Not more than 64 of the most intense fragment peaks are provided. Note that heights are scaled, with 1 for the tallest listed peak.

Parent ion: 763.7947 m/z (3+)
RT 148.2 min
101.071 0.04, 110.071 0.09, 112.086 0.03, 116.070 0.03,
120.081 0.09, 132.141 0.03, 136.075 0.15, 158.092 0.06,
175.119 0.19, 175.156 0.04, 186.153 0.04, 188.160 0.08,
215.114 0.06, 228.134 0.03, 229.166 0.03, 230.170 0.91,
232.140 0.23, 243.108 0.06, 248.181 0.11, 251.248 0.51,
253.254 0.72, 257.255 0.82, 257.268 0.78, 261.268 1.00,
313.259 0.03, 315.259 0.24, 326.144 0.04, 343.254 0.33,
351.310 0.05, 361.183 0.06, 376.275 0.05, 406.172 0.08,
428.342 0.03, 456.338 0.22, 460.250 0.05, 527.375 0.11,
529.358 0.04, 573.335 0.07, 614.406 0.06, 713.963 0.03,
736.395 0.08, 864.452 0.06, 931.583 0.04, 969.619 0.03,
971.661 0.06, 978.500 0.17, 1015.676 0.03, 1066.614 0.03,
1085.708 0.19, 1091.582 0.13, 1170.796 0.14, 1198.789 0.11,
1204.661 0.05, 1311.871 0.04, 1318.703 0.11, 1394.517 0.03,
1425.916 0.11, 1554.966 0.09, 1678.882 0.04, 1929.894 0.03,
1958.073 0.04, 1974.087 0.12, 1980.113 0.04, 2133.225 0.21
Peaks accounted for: 101.071 is imm. Q, 112.086 is imm. R-NH3, 136.075 is imm. Y, 158.092 is y1-NH3, 175.119 is y1, 215.114 is y2-NH3, 230.170 is tag ion, 232.140 is y2, 315.259 is a1, 343.254 is b1, 361.183 is y3, 406.172 is NQY internal, 428.342 is a2, 456.338 is b2, 460.250 is y4, 527.375 is b3, 573.335 is y5, 614.406 is b4, 736.395 is y6, 864.452 is y7, 971.661 is b5, 978.500 is y8, 1085.708 is b6, 1091.582 is y9, 1170.796 is a7, 1198.789 is b7, 1204.661 is y10, 1311.871 is b8, 1318.703 is y11, 1425.916 is b9
Peptide matches:
- (tmt)-LLASK(tmt)NILNQYLVEGR, probability 0.99
Modified residues: a TMT 6/10/11-plex tag on the N-terminus and a TMT 6/10/11-plex tag on K5; Calculated monoisotopic mass: 2288.3622 Da; Intensity explained: 43%; Backbone bonds with an ion: 15 of 15; Protein: Translocon-associated protein subunit beta (MGAL_10B021019, A0A8B6E3A2); Taxon: Mytilus galloprovincialis; Precursor neutral mass: 2288.362 Da

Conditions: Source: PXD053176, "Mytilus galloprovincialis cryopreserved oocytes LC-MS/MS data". The biological source of the sample is Mytilus galloprovincialis. Protein digestion was performed with trypsin. Which instrument? LTQ Orbitrap Elite.